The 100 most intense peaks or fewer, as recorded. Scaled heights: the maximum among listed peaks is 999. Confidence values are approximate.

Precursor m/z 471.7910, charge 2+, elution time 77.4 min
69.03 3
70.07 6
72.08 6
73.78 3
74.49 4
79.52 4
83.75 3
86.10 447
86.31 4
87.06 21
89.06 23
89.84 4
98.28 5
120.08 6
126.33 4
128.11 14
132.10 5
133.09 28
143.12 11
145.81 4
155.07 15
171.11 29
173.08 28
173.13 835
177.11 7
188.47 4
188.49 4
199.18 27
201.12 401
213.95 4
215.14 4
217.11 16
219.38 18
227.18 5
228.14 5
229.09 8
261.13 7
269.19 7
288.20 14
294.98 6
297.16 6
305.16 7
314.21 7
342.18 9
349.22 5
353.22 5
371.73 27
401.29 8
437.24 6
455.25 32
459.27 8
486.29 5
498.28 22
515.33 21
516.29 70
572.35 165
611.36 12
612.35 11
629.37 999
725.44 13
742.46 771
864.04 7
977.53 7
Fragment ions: 132.10: y1+; 288.20: y2+; 401.29: y3+; 515.33: y4+; 572.35: y5+; 629.37: y6+; 742.46: y7+; 371.73: y7++; 201.12: b2+; 314.21: b3+; 612.35: y6-NH3+; 725.44: y7-NH3+; 353.22: b4-H2O+; 173.13: a2+; 143.12: internal-LG-CO; 171.11: internal-LG; 199.18: internal-LL-CO; 227.18: internal-LL; 228.14: internal-NI; 229.09: internal-GGN; 342.18: internal-LGGN; 86.10: Imm-L/I; 87.06: Imm-N
Interpretation: SLLGGNIRL [near certain]
Elemental formula: C41H75N13O12; Calculated mass: 941.5658 Da; Share of listed intensity explained: 90%; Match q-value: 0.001; Source protein: Fatty acid CoA ligase Acsl3 (ACSL3, O95573); Location: 439-447; Order taken from the database: S1-L2

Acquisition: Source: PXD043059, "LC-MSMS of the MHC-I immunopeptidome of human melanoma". The sample was sourced from Homo sapiens. Recorded for this sample: extract: MHC class I immunoprecipitated peptides. No protease was added before measurement. Spectra from orbitrap.